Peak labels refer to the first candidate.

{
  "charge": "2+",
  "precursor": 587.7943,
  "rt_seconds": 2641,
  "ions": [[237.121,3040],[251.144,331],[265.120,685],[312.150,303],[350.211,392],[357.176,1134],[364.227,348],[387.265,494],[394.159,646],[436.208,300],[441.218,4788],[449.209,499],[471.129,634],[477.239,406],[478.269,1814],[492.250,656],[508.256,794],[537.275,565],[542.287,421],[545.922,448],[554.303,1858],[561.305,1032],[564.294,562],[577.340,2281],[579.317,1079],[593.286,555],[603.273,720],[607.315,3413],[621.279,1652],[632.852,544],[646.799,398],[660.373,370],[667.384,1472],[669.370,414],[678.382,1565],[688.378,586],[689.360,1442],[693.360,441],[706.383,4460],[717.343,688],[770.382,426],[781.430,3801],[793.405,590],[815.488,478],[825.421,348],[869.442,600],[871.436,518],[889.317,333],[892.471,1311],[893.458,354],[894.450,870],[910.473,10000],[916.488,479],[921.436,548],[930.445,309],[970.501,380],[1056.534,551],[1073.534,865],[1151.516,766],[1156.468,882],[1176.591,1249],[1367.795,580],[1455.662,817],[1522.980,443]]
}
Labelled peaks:
y3 441.22
y4 554.30
y5 667.38
y6 781.43
y7 910.47
y8 1073.53
y8^2 537.28
b2 265.12
b3 394.16
b5 621.28
b7 871.44
b7^2 436.21
b8 970.50
y7-18 892.47
y7-17 893.46
y8-17 1056.53
b5-18 603.27
b6-17 717.34
b8-17^2 477.24
a2 237.12
a5 593.29
int(IH) 251.14
int(IHV) 350.21
int(ENL) 357.18
int(LIH) 364.23
int(NLIH) 478.27
Proposed peptide: TYENLIHVW
Estimated confidence: 0.99
Precursor error: -6.6 ppm
Bond coverage: 8 of 8
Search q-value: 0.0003
Protein: E3 ubiquitin-protein ligase TRAF7 (TRAF7, Q6Q0C0)
Precursor neutral mass: 1173.574 Da

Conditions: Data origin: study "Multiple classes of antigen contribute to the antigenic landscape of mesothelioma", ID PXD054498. Sample species: Homo sapiens. Sample details: material: pleural effusion cells; clinical group: epithelioid malignant pleural mesothelioma; extract: HLA class I peptides (W6/32 immunoprecipitation). The peptides went into the measurement without being digested by a protease. Run on Bruker Daltonics timsTOF series.